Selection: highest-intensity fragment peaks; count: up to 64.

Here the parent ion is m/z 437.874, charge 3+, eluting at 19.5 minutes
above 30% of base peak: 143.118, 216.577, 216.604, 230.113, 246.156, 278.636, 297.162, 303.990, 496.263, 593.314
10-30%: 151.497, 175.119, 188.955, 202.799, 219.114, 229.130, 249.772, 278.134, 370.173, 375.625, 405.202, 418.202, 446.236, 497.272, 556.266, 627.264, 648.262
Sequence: YPGSGADAPPSHR
P(correct): 90%
Could also be: none
Mods: none | Calculated mass: 1310.6004 Da | Protein: BRISC complex subunit Abraxas 2 (ABRAXAS2, A6QLR3) | Location: 351-363 | Neutral mass: 1310.600 Da
Annotation: 175.12 is y1 | 297.16 is y5++ | 370.17 is internal PGSGA | 496.26 is y4 | 593.31 is y5 | 648.26 is b7

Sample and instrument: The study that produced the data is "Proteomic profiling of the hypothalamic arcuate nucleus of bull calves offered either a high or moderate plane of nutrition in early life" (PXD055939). The sample originates from Bos taurus. Experimental condition: material: hypothalamic arcuate nucleus. Cleaved with trypsin. Fragmentation by HCD; spectra measured on Q Exactive HF.